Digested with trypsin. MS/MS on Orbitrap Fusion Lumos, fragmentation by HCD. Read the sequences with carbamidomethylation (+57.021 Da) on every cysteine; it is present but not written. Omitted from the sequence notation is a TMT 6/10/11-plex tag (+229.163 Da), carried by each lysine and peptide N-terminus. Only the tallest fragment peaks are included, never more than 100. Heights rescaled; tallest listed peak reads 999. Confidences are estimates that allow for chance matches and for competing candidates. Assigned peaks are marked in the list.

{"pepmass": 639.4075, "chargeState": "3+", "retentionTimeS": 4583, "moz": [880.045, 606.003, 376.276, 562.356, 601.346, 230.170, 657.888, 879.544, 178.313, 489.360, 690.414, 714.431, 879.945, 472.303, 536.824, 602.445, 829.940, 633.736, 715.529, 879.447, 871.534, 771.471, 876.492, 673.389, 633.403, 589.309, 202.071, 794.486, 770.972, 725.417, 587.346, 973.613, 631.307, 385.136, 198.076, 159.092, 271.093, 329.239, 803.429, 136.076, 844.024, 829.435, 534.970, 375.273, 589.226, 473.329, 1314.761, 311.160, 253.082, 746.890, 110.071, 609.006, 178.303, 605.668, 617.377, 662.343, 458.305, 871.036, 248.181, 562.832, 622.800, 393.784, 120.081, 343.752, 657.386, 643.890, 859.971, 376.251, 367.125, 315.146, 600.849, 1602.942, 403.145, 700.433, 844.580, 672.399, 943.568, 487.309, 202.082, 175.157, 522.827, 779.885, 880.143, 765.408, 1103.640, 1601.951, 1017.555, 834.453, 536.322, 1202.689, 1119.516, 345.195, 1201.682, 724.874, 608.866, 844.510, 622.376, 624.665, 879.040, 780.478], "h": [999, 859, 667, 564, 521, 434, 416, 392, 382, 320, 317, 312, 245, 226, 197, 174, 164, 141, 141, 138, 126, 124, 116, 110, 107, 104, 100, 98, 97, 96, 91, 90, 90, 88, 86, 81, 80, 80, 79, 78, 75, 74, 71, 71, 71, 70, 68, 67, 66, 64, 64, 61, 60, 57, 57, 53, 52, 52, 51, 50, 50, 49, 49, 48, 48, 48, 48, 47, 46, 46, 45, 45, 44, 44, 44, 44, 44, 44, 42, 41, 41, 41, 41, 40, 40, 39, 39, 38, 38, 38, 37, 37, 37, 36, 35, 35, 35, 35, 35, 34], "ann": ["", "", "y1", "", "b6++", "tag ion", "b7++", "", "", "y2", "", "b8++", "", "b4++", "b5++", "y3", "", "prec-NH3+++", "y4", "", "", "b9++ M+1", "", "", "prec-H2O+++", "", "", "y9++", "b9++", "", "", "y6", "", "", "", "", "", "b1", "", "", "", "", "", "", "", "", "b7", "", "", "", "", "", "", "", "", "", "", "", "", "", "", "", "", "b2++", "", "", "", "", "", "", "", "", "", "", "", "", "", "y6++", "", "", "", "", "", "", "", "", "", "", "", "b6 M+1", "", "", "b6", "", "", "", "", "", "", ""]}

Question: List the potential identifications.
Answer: VKQEEELLLK [almost certain]

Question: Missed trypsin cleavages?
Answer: The number of missed sites is 1: after K2.